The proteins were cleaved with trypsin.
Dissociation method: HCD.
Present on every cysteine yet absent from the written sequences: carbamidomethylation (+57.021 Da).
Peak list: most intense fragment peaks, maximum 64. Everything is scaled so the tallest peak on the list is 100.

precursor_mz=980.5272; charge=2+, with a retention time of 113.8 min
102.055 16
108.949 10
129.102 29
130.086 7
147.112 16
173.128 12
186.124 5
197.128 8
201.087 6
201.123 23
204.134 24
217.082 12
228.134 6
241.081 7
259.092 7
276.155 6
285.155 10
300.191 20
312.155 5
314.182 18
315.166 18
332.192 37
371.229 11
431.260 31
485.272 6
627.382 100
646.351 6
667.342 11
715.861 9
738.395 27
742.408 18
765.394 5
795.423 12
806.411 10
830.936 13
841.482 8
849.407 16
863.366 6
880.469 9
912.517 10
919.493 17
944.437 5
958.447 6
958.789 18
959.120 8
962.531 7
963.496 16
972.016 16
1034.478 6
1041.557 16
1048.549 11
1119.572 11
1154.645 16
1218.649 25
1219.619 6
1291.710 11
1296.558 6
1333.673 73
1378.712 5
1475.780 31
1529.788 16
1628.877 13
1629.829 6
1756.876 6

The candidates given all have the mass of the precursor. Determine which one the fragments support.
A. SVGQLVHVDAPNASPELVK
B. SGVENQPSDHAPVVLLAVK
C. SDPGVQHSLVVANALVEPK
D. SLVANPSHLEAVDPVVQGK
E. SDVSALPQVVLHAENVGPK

Answer: D
b and y ions matched to peaks: 4 for A, 1 for B, 3 for C, 33 for D and 1 for E.

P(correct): 0.99
Interpreted peaks: E immonium (102.055) | y1-H2O+ (129.102) | y1-NH3+ (130.086) | y1+ (147.112) | a2+ (173.128) | y2-H2O+ (186.124) | internal PV (197.128) | internal EA (201.087) | b2+ (201.123) | y2+ (204.134) | internal VQ (228.134) | internal VAN (285.155) | b3+ (300.191) | internal VDP (312.155) | y3-H2O+ (314.182) | y3-NH3+ (315.166) | y3+ (332.192) | b4+ (371.229) | y4+ (431.260) | b5+ (485.272) | y6+ (627.382) | y12++ (646.351) | b13++ (667.342) | b14++ (715.861) | y14++ (738.395) | y7+ (742.408) | b15++ (765.394) | y15++ (795.423) | b8+ (806.411) | y16++ (830.936) | y8+ (841.482) | y17++ (880.469) | y9+ (912.517) | b9+ (919.493) | p-NH3++ (972.016) | y10+ (1041.557) | b10+ (1048.549) | b11+ (1119.572) | y11+ (1154.645) | b12+ (1218.649) | y12+ (1291.710) | b13+ (1333.673) | y13+ (1378.712) | y14+ (1475.780) | b15+ (1529.788) | b16+ (1628.877)